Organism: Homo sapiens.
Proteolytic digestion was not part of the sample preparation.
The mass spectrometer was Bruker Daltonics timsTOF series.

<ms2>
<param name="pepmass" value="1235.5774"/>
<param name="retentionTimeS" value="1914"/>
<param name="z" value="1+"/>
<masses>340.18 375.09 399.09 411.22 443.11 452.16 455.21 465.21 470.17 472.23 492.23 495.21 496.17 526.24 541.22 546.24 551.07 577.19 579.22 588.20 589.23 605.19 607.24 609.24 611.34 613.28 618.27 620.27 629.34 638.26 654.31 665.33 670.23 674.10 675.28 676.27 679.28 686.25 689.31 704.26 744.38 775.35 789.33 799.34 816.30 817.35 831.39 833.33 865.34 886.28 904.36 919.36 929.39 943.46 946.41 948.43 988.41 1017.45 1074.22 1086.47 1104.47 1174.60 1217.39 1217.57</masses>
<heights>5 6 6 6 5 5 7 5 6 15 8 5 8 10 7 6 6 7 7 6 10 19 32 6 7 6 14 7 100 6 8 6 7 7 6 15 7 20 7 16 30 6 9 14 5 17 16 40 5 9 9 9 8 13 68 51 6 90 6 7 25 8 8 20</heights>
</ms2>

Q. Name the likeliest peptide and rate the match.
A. {"YEAQDPEIASL": "very strong"}

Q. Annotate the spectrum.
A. 629.34 [y6]; 744.38 [y7]; 943.46 [y9]; 607.24 [b5]; 833.33 [b7]; 946.41 [b8]; 1017.45 [b9]; 1104.47 [b10]; 611.34 [y6-H2O]; 589.23 [b5-H2O]; 816.30 [b7-NH3]; 929.39 [b8-NH3]; 1086.47 [b10-H2O]; 1217.57 [parent-H2O]; 340.18 [int(PEI)]; 411.22 [int(PEIA)]; 455.21 [int(DPEI)]

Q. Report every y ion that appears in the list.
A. y6, y7 and y9.

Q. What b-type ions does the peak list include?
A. b5, b7, b8, b9 and b10.

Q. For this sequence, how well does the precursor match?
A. Since the calculated m/z is 1235.5790, the error works out to -1.3 ppm.

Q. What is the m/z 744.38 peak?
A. The peak at m/z 744.38 is y7: the last 7 residues (DPEIASL), charge 1+.